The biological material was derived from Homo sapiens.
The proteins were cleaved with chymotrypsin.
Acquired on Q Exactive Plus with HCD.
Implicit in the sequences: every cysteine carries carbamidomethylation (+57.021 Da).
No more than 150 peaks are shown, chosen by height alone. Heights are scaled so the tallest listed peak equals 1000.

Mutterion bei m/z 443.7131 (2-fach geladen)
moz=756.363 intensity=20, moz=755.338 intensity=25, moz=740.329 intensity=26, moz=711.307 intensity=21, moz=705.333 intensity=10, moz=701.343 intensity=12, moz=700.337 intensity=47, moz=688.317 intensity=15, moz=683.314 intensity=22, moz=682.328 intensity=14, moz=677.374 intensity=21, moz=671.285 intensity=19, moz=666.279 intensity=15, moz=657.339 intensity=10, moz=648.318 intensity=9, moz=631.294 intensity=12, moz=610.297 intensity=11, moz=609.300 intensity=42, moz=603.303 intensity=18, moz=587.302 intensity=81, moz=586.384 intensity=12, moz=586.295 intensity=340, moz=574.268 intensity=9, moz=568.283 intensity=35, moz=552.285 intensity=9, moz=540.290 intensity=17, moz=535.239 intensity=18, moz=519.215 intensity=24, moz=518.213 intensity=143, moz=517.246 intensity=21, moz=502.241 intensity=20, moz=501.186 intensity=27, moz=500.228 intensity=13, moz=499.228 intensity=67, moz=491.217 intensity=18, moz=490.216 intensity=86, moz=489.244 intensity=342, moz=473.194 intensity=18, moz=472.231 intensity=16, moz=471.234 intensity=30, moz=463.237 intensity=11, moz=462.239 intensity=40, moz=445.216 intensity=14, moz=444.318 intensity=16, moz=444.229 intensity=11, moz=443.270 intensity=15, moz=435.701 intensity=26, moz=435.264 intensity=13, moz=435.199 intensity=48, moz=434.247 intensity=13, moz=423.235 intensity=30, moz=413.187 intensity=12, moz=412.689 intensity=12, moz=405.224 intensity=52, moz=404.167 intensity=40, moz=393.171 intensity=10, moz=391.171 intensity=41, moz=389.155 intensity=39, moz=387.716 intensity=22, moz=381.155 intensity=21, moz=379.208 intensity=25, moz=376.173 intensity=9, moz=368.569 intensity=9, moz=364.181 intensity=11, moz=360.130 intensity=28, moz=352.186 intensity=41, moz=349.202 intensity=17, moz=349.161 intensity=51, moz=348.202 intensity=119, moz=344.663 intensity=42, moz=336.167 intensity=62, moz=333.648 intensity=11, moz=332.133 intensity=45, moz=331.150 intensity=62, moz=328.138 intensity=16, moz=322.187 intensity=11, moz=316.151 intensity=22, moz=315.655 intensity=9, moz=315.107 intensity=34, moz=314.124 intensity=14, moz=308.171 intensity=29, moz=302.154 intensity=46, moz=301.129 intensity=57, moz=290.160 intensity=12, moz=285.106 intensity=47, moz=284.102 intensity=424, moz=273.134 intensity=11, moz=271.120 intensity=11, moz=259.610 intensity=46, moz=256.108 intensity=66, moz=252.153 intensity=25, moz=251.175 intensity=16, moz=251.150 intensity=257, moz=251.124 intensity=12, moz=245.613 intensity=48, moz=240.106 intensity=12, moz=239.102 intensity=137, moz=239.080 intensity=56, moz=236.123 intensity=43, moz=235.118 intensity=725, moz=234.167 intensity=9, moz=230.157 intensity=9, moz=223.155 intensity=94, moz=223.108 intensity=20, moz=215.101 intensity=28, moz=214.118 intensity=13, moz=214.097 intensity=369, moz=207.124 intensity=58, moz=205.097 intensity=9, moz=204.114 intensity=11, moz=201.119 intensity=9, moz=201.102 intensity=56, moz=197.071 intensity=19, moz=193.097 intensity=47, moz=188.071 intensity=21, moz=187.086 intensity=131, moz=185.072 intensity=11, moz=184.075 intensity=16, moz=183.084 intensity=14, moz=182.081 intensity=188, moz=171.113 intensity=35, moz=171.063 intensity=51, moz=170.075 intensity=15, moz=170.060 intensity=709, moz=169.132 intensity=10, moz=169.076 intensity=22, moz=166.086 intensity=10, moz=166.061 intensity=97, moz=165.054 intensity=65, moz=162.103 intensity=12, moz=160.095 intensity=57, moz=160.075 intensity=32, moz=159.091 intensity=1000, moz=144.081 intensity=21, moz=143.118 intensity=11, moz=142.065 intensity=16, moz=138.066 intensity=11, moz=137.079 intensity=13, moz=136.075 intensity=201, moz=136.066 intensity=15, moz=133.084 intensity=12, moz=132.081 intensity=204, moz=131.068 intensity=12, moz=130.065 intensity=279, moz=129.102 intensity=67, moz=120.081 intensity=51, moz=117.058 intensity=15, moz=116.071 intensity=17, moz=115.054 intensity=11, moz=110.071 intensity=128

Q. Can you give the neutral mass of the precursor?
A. 885.412 Da, which is the difference m/z − 1.00728 multiplied by 2.

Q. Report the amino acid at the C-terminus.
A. Y, that is, tyrosine.

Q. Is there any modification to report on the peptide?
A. No modification to report.

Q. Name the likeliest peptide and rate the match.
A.
- WNPHLGY - 99%

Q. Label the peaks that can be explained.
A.
182.081: y1
239.102: y2
352.186: y3
489.244: y4
586.295: y5
700.337: y6
301.129: b2
535.239: b4
648.318: b5
471.234: y4-H2O
683.314: y6-NH3
284.102: b2-NH3
381.155: b3-NH3
518.213: b4-NH3
259.610: b4-NH3²⁺
631.294: b5-NH3
316.151: b5-NH3²⁺
688.317: b6-NH3
344.663: b6-NH3²⁺
273.134: a2
435.199: p-NH3²⁺
308.171: int HLG
348.202: int PHL
349.161: int NPH
405.224: int PHLG
110.071: Imm-H
136.075: Imm-Y
159.091: Imm-W
137.079: Imm-Y+i
160.095: Imm-W+i
183.084: y1+i
240.106: y2+i
285.106: b2-NH3+i
349.202: int PHL+i
435.701: p-NH3²⁺+i
519.215: b4-NH3+i
587.302: y5+i
701.343: y6+i

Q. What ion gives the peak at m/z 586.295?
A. The annotation at m/z 586.295 is y5, which stands for the last 5 residues (PHLGY), charge 1+.

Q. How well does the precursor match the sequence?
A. The mass error is -1.9 ppm, as the calculated m/z is 443.7139.

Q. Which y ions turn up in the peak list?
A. y1, y2, y3, y4, y5 and y6.

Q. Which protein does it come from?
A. Creatine kinase B-type (CKB, P12277), residues 273 to 279.